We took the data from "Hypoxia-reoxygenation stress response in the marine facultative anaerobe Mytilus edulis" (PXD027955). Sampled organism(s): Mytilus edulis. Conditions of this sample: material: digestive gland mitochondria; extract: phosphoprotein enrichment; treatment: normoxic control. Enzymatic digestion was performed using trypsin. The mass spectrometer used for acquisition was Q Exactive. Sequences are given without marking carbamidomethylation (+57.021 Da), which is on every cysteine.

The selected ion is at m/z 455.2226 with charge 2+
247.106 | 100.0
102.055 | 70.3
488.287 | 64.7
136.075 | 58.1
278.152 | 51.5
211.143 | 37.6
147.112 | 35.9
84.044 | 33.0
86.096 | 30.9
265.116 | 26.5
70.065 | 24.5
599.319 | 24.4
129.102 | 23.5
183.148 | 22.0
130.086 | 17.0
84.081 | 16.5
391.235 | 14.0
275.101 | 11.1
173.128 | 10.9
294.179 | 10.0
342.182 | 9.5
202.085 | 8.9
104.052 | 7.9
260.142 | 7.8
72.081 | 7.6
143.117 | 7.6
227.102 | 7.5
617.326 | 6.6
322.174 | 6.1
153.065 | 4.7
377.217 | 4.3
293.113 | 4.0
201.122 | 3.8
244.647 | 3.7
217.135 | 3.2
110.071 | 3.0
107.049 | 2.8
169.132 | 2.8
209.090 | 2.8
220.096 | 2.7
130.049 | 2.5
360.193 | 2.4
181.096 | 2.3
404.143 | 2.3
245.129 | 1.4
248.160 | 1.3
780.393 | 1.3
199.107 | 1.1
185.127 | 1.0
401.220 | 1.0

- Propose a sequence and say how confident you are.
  {"EYEPLMK": "99%"}

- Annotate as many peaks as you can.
  imm P at 70.065; imm E-H2O at 84.044; imm K-NH3 at 84.081; imm L/I at 86.096; a1 at 102.055; imm M at 104.052; y1-H2O at 129.102; y1-NH3 at 130.086; imm Y at 136.075; y1 at 147.112; int(PL-CO) at 183.148; int(EP-CO) at 199.107; int(EP-H2O) at 209.090; int(PL) at 211.143; int(LM-CO) at 217.135; int(EP) at 227.102; y4^2 at 244.647; int(LM) at 245.129; y2-H2O at 260.142; a2 at 265.116; b2-H2O at 275.101; y2 at 278.152; b2 at 293.113; int(PLM) at 342.182; y3 at 391.235; b3-H2O at 404.143; y4 at 488.287; y5-H2O at 599.319; y5 at 617.326; y6 at 780.393

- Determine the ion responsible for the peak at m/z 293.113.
  The ion b2 accounts for m/z 293.113: the first 2 residues (EY), charge 1+.

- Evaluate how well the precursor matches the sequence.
  Calculated m/z 455.2230 implies an error of -0.8 ppm.